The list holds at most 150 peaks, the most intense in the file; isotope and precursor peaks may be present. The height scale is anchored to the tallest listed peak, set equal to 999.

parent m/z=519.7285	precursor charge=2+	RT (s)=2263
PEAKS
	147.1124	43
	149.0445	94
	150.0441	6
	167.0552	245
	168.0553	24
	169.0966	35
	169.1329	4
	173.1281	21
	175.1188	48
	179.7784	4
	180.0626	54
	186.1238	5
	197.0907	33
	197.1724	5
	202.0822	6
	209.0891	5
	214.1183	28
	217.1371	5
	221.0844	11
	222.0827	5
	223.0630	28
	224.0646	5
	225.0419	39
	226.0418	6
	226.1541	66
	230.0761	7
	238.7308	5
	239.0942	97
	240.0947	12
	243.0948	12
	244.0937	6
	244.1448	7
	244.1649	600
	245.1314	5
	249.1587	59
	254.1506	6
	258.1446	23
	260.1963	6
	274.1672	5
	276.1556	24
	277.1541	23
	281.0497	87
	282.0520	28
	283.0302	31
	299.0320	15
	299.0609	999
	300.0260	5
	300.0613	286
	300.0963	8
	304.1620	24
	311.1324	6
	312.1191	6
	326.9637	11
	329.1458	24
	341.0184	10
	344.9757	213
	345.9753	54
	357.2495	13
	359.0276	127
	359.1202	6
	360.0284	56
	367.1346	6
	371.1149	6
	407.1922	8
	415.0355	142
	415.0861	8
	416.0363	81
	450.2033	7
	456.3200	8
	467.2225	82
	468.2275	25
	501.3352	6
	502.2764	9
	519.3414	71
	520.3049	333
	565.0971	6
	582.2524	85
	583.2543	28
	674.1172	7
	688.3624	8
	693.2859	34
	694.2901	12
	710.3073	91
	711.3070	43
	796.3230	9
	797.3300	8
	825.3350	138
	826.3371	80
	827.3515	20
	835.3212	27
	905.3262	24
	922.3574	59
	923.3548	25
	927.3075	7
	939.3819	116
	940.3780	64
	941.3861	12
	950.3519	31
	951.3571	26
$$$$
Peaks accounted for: 825.3350 [y6] | 939.3819 [y7] | 710.3073 [y5] | 582.2524 [y4] | 467.2225 [y3] | 826.3371 [y6 M+1] | 940.3780 [y7 M+1] | 922.3574 [y7-NH3] | 175.1188 [y1] | 711.3070 [y5 M+1] | 693.2859 [y5-NH3] | 197.0907 [b2-NH3] | 214.1183 [b2] | 583.2543 [y4 M+1] | 923.3548 [y7-NH3 M+1] | 468.2275 [y3 M+1] | 329.1458 [b3] | 304.1620 [y2] | 941.3861 [y7 M+2] | 694.2901 [y5-NH3 M+1] | 450.2033 [y3-NH3] | 312.1191 [b3-NH3] | 311.1324 [b3-H2O] | 186.1238 [a2]
Assignment: VNDQDYER
Probability: 0.99
Modifications: none | Calculated monoisotopic mass: 1037.4414 Da | Cleavages seen: 7 of 7 | Order taken from the database: none

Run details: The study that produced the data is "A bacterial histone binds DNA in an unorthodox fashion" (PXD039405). Experimental condition: organism: Bdellovibrio bacteriovorus; material: cells; extract: whole cell extract; method: Q Exactive, HCD, 120 min gradient. The proteins had been digested by trypsin. Fragmented using HCD.